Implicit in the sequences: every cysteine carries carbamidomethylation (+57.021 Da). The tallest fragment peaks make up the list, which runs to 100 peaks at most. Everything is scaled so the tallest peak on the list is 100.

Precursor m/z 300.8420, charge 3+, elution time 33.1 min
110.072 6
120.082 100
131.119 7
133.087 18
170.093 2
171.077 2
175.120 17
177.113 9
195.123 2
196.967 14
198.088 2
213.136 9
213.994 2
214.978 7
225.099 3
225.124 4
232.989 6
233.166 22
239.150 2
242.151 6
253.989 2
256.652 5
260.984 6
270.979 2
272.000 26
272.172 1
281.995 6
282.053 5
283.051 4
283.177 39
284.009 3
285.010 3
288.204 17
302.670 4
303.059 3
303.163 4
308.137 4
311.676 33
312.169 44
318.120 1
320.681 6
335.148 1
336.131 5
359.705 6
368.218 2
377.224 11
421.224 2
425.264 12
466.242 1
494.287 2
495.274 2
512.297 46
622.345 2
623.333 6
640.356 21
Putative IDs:
1) FIQSHLR, tentative, 50%
2) FIQSHIR, tentative, 50%
Precursor neutral mass: 899.504 Da
Labelled peaks, assuming the first:
110.072,imm. H
120.082,imm. F
175.120,y1
213.136,y3++
225.099,SH internal
233.166,a2
242.151,IQ internal
256.652,y4++
288.204,y2
311.676,y5-H2O++
312.169,y5-NH3++
320.681,y5++
368.218,y6-H2O++
377.224,y6++
425.264,y3
466.242,IQSH internal
494.287,y4-H2O
495.274,y4-NH3
512.297,y4
622.345,y5-H2O
623.333,y5-NH3
640.356,y5

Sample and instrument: The specimen is from Homo sapiens. Precursors were fragmented using HCD.